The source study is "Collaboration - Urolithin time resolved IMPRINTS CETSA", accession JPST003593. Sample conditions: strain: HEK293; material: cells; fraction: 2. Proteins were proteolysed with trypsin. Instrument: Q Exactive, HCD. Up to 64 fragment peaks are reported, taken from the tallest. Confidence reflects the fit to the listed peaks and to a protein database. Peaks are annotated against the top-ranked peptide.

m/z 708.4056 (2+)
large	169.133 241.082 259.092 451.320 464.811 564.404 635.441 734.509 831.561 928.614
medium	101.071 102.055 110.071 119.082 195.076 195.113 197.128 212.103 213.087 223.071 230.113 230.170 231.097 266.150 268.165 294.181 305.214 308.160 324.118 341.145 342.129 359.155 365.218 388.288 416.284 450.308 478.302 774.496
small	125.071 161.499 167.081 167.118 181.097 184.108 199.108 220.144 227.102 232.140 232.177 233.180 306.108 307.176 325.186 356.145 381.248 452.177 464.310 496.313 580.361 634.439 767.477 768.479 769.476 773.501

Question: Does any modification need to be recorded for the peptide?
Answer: The answer is yes: a TMTpro tag on K10.

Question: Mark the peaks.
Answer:
| m/z | ion |
|---|---|
| 451.32 | y1 |
| 564.40 | y2 |
| 635.44 | y3 |
| 734.51 | y4 |
| 831.56 | y5 |
| 416.28 | y5^2 |
| 928.61 | y6 |
| 464.81 | y6^2 |
| 259.09 | b2 |
| 241.08 | b2-H2O |
| 342.13 | b3-H2O |
| 102.06 | a1 |
| 231.10 | a2 |
| 167.12 | internal PP-CO |
| 169.13 | internal PV-CO |
| 195.11 | internal PP |
| 197.13 | internal PV |
| 212.10 | internal TQ-H2O |
| 230.11 | internal TQ |
| 268.17 | internal PVA |
| 294.18 | internal PPV |
| 341.15 | internal ETQ-H2O |
| 359.16 | internal ETQ |
| 365.22 | internal PPVA |
| 381.25 | internal PVAL |
| 478.30 | internal PPVAL |
| 101.07 | Q immonium |
| 305.21 | whole tag |

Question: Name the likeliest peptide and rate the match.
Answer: EETQPPVALK(tmtpro)
Certainty: 99%
Other possibilities: n/a

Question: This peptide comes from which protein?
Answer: SERPINE1 mRNA-binding protein 1 (SERBP1, Q8NC51), residues 93 to 102.